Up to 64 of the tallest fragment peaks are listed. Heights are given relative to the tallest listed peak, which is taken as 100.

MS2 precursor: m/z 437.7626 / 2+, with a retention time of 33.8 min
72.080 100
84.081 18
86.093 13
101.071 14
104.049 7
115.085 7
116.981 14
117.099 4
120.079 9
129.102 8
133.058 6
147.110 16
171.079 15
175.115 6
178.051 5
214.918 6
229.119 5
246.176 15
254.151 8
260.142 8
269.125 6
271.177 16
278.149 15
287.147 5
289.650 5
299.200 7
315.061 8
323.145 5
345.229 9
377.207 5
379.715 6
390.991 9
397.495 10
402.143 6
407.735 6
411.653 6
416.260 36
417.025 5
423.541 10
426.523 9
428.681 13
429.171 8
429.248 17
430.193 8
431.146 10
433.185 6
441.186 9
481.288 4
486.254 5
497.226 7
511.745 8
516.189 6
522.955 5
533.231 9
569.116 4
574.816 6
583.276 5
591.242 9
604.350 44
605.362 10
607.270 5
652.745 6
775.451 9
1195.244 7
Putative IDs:
1. VK[+43.0058]NLVMK - 90%
Formula: C38H71N11O10S; Error: +0.0 ppm; Backbone bonds with an ion: 3 of 6; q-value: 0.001; Source protein: Uncharacterized protein (HFX_2958, I3R8R2); Precursor neutral mass: 873.511 Da; Residues the ladder does not order: N3-V5, M6-K7
Fragment assignments: 72.080: V immonium, 84.081: K-NH3 immonium, 86.093: L/I immonium, 129.102: y1-H2O, 254.151: b2-NH3, 260.142: y2-H2O, 271.177: b2, 278.149: y2, 379.715: y6-NH3^2+, 429.248: parent-NH3^2+, 604.350: y5, 775.451: y6

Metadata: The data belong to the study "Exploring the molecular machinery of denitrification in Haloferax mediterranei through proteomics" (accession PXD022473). The origin of the sample is Haloferax mediterranei ATCC 33500. Digested with trypsin. Frag. method: CID.